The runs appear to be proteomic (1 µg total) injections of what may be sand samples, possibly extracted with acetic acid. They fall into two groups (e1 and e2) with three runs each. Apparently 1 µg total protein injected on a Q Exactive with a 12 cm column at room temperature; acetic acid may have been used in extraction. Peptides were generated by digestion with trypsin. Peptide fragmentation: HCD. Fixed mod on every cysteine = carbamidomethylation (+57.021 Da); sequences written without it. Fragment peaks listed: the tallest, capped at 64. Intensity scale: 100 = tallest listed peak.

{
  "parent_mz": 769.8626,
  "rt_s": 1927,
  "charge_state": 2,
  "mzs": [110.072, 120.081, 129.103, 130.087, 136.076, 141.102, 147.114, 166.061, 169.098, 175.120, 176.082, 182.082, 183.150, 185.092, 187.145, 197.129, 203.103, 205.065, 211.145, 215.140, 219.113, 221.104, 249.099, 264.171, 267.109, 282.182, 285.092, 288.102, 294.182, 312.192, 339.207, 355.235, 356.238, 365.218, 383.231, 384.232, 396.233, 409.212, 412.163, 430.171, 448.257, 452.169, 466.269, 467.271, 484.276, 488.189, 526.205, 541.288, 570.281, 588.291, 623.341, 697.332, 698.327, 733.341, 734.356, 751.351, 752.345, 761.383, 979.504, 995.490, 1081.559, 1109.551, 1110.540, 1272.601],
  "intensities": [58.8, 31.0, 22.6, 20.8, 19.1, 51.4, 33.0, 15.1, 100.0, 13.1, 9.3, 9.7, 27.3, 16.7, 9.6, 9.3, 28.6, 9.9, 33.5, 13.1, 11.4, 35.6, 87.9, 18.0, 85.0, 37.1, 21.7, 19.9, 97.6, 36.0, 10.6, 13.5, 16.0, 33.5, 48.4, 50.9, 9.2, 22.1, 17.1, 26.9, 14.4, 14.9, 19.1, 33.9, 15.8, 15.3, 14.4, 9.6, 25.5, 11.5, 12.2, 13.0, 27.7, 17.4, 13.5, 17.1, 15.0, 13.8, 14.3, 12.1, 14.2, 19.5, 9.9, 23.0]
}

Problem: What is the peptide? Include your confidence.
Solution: EHYNAETATIDFK (99%)

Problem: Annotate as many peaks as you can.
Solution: imm. H at 110.072; imm. F at 120.081; y1-H2O at 129.103; y1-NH3 at 130.087; imm. Y at 136.076; y1 at 147.114; b2-H2O at 249.099; b2 at 267.109; y2 at 294.182; y3 at 409.212; b3-H2O at 412.163; b3 at 430.171; b4-H2O at 526.205; y5 at 623.341; y9 at 995.490; y10 at 1109.551; y11 at 1272.601

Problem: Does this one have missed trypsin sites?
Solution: There are none.

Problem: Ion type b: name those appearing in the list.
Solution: b2 and b3.